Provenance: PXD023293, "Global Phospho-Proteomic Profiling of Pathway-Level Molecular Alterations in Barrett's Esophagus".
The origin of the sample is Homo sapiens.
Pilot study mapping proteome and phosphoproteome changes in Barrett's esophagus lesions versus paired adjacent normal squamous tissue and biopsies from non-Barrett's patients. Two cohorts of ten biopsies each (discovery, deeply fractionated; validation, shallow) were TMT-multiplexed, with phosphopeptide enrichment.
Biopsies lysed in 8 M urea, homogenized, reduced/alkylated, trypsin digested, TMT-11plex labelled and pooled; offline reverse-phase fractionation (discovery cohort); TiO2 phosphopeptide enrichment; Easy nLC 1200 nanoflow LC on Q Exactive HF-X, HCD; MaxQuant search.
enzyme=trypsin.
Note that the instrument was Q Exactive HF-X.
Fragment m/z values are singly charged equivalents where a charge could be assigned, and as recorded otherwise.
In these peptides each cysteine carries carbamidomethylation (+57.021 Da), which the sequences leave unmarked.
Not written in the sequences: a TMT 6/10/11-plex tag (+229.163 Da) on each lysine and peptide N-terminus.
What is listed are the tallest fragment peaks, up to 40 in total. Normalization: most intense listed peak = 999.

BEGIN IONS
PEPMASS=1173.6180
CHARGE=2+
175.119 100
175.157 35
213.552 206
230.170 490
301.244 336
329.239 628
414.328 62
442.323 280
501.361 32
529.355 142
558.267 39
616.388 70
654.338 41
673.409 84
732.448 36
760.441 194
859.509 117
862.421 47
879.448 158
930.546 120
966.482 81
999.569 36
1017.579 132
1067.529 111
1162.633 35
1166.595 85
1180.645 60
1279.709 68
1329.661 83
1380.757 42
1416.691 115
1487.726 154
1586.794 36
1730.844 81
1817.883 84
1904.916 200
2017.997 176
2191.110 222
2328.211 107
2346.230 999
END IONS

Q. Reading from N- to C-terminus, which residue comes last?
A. Arginine (R)

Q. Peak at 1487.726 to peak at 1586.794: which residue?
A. Gap: 99.068 | Match: valine (V) | Residue mass: 99.068

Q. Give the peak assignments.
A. 175.119 [y1], 230.170 [intact tag], 301.244 [a1], 329.239 [b1], 414.328 [a2], 442.323 [b2], 501.361 [a3], 529.355 [b3], 558.267 [int PQGFQ], 616.388 [b4], 654.338 [y5], 673.409 [b5], 732.448 [a6], 760.441 [b6], 859.509 [b7], 862.421 [y7-NH3], 879.448 [y7], 930.546 [b8], 966.482 [y8], 999.569 [b9-H2O], 1017.579 [b9], 1067.529 [y9], 1162.633 [b10-H2O], 1166.595 [y10], 1180.645 [b10], 1279.709 [b11], 1329.661 [y11], 1380.757 [b12], 1416.691 [y12], 1487.726 [y13], 1586.794 [y14], 1730.844 [y16], 1817.883 [y17], 1904.916 [y18], 2017.997 [y19], 2346.230 [prec]

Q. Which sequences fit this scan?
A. VISSGSVASYVTSPQGFQFR
Certainty: 0.99

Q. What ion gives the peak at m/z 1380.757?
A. For m/z 1380.757, the assignment is b12: the first 12 residues (VISSGSVASYVT), charge 1+.

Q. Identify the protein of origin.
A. Basement membrane-specific heparan sulfate proteoglycan core protein (HSPG2, P98160), residues 168 to 187.